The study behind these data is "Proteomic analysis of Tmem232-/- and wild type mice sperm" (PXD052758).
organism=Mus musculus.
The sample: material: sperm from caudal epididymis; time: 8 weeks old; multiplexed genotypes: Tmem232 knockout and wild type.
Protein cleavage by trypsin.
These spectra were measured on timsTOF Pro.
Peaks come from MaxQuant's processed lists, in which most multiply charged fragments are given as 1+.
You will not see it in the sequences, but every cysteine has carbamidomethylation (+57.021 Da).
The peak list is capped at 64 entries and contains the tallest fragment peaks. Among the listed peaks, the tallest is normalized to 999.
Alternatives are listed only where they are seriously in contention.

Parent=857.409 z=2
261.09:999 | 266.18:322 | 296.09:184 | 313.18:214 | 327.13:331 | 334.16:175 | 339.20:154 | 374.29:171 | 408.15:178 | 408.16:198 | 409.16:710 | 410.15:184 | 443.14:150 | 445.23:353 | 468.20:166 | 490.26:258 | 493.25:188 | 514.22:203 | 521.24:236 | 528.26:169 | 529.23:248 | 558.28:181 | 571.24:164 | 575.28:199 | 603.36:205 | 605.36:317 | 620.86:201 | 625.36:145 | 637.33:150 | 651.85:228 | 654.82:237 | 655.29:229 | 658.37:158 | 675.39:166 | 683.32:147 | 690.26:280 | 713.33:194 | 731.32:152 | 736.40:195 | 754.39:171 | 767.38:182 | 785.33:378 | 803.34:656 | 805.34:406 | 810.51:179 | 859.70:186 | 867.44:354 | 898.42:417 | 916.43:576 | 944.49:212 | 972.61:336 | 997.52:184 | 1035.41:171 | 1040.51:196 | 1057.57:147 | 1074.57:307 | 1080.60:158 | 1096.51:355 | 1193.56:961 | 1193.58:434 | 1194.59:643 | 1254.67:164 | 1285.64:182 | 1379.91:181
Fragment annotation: {"605.36": "y5+", "736.40": "y6+ +M", "867.44": "y7+ +M", "1096.51": "y10+ +GGD", "1193.56": "y11+ +P", "261.09": "b2+ +ME", "408.16": "b3+ +F", "521.24": "b4+ +L", "327.13": "internal PGGD"}
Candidate sequences:
  MEFLPGGDMMTLLMK, confident
PTMs: none
Chemical formula: C75H124N16O21S4
Theoretical neutral mass: 1712.8010 Da
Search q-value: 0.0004
Neutral mass: 1712.803 Da
Termini: one end was not made by the enzyme
Stretches of unproven order: M1-E2, G6-D8, T11-K15